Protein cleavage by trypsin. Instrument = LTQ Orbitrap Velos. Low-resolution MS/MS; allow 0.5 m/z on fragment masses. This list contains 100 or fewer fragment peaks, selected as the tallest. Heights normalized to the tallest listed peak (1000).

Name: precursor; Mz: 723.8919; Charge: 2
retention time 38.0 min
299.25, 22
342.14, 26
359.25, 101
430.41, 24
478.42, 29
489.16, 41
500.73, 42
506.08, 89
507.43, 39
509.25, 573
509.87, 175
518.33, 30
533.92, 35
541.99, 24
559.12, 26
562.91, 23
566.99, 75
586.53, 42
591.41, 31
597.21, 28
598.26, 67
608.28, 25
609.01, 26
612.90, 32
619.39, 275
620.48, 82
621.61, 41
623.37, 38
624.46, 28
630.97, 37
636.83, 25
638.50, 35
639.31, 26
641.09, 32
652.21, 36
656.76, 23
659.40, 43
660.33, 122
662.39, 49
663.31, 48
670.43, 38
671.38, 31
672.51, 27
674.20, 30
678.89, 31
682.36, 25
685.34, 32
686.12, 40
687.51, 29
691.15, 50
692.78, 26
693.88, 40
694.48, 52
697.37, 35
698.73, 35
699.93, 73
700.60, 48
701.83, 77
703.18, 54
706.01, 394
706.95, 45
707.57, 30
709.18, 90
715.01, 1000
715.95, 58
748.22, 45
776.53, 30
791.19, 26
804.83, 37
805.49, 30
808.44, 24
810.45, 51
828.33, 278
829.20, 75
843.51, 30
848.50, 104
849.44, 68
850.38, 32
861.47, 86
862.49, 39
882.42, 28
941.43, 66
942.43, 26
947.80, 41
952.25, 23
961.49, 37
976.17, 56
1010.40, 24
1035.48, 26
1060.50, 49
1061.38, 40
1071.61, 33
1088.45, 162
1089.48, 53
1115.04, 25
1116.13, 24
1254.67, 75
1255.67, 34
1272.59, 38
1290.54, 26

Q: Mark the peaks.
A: y3 +PSR = 359.25; y4 +F = 506.08; y5 +I = 619.39; y7 +IE = 861.47; y8²⁺ +R = 509.25; b7 = 828.33; b8 +I = 941.43; b9 +F = 1088.45; b11 +PS = 1272.59; y7-H2O = 843.51; b6-NH3 = 682.36; b11-H2O = 1254.67; precursor-H2O²⁺ = 715.01; y5+i = 620.48; b7+i = 829.20; y7+i = 862.49; b8+i = 942.43; b9+i = 1089.48

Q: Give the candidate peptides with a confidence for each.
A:
* [+42.0106]-SGKDRIEIFPSR	0.99

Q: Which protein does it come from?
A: V-type proton ATPase subunit D (ATP6V1D, Q9Y5K8), residues 2 to 13.

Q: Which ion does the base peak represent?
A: You are looking at precursor-H2O²⁺ at m/z 715.01, which corresponds to the whole peptide after loss of water.